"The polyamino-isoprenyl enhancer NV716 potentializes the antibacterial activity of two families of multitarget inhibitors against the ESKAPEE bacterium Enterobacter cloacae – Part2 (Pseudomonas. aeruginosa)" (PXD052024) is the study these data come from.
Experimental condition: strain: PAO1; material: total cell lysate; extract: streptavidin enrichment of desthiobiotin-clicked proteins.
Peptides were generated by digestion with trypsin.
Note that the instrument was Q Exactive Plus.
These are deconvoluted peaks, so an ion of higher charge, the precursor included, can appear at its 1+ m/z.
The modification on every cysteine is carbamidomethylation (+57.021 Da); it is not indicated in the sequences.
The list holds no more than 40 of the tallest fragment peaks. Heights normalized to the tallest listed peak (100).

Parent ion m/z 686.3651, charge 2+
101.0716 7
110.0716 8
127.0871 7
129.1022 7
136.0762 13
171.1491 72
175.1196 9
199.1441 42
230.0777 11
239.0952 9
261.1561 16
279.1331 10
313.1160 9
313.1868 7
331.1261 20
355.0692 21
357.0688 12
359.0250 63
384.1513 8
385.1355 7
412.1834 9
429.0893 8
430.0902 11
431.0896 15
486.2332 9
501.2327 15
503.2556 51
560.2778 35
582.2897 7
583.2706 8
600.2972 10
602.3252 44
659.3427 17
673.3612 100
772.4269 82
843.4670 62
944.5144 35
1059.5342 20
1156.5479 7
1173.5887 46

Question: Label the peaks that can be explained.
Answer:
673.3612  y7
772.4269  y8
171.1491  a2
843.4670  y9
503.2556  y5
1173.5887  y12
602.3252  y6
199.1441  b2
944.5144  y10
1059.5342  y11
331.1261  internal-NDT
261.1561  y3
230.0777  internal-ND
600.2972  b6
313.1160  internal-NDT-H2O
486.2332  y5-NH3
583.2706  b6-NH3
129.1022  y1-H2O
101.0716  immonium Q
582.2897  b6-H2O
313.1868  b3
1156.5479  y12-NH3

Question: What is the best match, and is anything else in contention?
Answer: VVNDTAVAVNQGGK
Reliability: 0.99
Could also be: none

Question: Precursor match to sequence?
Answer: m/z calculated: 686.3650. Resulting error: +0.2 ppm.